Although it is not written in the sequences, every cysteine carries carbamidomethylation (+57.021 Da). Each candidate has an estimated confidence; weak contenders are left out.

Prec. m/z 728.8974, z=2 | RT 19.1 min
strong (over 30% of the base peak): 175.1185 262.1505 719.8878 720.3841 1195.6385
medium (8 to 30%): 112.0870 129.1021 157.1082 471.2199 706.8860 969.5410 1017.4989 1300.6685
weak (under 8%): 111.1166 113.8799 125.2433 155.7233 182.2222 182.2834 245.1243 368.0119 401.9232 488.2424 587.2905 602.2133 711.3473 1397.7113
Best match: RAVLAQTTQPESR
Posterior probability: 0.90
Close rivals: none found
Mods: none; Mass error: +0.6 ppm; Explained intensity: 78%; Bond coverage: 5 of 12; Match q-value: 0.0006; Residues whose order the peaks leave open: A2-L4, A5-Q9, P10-E11
Interpreted peaks:
* 112.0870 = immonium R-NH3
* 157.1082 = y1-H2O+
* 175.1185 = y1+
* 245.1243 = y2-NH3+
* 262.1505 = y2+
* 471.2199 = y4-NH3+
* 488.2424 = y4+
* 719.8878 = p-H2O++
* 720.3841 = p-NH3++
* 969.5410 = b9+
* 1017.4989 = y9+
* 1195.6385 = b11+
* 1300.6685 = y12+

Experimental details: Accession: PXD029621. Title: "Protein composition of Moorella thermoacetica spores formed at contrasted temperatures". The sample derives from Moorella thermoacetica ATCC 39073. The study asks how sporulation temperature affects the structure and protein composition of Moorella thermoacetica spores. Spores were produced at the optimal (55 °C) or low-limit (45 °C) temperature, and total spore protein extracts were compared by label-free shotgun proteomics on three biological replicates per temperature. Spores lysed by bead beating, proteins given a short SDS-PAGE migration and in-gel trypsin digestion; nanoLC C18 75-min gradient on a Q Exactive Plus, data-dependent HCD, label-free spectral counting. Conditions of this sample: strain: ATCC 39073; material: spores; treatment: sporulation at 55 °C; medium: meat liver agar; extract: total spore protein extract. For digestion, trypsin was used. For these measurements the instrument was Exactive Plus and fragmentation was done by HCD.